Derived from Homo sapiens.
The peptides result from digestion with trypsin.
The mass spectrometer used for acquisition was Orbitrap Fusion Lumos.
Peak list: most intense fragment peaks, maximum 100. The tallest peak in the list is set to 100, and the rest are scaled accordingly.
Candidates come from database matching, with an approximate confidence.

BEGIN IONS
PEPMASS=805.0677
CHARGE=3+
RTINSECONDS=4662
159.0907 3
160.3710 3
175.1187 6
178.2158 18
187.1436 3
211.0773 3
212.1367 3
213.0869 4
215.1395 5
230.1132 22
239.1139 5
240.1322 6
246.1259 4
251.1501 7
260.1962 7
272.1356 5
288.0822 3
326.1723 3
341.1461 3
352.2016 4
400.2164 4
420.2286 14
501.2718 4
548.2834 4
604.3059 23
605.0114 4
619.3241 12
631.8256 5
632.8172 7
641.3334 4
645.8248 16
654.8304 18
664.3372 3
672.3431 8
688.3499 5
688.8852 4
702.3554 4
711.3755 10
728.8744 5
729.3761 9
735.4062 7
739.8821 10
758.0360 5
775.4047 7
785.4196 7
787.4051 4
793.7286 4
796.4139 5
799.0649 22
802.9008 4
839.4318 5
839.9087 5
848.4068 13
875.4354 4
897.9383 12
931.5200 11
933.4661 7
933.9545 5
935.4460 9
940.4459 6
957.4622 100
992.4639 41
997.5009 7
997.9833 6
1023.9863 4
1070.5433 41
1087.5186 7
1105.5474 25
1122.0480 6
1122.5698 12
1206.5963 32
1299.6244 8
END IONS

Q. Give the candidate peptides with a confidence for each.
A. RDLALSEGDIHTLGC(cam)GVAQC(cam)LK (0.99)

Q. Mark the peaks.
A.
| m/z | ion |
|---|---|
| 187.1436 | int TL-CO |
| 215.1395 | int TL |
| 239.1139 | int HT |
| 251.1501 | int IH |
| 260.1962 | y2 |
| 272.1356 | b2 |
| 420.2286 | y3 |
| 548.2834 | y4 |
| 604.3059 | b11++ |
| 619.3241 | y5 |
| 645.8248 | b12-H2O++ |
| 654.8304 | b12++ |
| 672.3431 | y12++ |
| 702.3554 | b13-H2O++ |
| 711.3755 | b13++ |
| 728.8744 | y13++ |
| 739.8821 | b14++ |
| 775.4047 | y7 |
| 785.4196 | b7 |
| 799.0649 | parent-H2O+++ |
| 839.9087 | b16-NH3++ |
| 848.4068 | b16++ |
| 897.9383 | b17++ |
| 933.4661 | b18++ |
| 935.4460 | y8 |
| 940.4459 | b9-NH3 |
| 957.4622 | b9 |
| 992.4639 | y9 |
| 997.5009 | b19++ |
| 1070.5433 | b10 |
| 1105.5474 | y10 |
| 1206.5963 | y11 |

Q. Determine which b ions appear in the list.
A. b2, b7, b9, b10, b11, b12, b13, b14, b16, b17, b18 and b19.

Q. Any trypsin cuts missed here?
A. 1 skipped, after R1.

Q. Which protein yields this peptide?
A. Integrin alpha-V (ITGAV, P06756), residues 890 to 911.